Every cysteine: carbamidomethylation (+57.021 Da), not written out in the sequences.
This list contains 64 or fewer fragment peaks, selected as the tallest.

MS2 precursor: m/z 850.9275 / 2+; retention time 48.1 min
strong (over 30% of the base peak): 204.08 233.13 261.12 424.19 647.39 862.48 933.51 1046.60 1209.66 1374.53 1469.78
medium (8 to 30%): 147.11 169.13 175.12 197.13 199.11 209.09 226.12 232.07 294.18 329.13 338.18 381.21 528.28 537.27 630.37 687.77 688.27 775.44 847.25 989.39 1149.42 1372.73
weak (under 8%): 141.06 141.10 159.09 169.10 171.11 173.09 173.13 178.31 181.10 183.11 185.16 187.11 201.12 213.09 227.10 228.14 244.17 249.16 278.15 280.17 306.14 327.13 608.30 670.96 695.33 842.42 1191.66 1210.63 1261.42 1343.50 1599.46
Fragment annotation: 141.10 -> internal-AP-CO, 169.10 -> internal-AP, 169.13 -> internal-PV-CO, 175.12 -> y1, 197.13 -> internal-PV, 204.08 -> a2, 226.12 -> internal-QP, 232.07 -> b2, 233.13 -> internal-PY-CO, 261.12 -> internal-PY, 327.13 -> internal-YY, 329.13 -> b3, 338.18 -> y2, 424.19 -> internal-PYY, 537.27 -> internal-PYYL, 630.37 -> y5-NH3, 647.39 -> y5, 775.44 -> y6, 842.42 -> parent-NH3++, 862.48 -> y7, 933.51 -> y8, 1046.60 -> y9, 1191.66 -> y10-H2O, 1209.66 -> y10, 1372.73 -> y11, 1469.78 -> y12
Assignment: CAPYYLASQPVLYR
Estimated probability: 99%
PTMs: only the fixed ones
Mass error: +0.7 ppm
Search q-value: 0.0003
Measured neutral mass: 1699.840 Da
Stretches of unproven order: C1-A2, P10-L12

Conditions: Experimental condition: organism: Dichocoenia stokesii; material: coral nubbin (tissue with skeleton). The peptides come from proteins digested with trypsin. Source instrument: Orbitrap Fusion Lumos.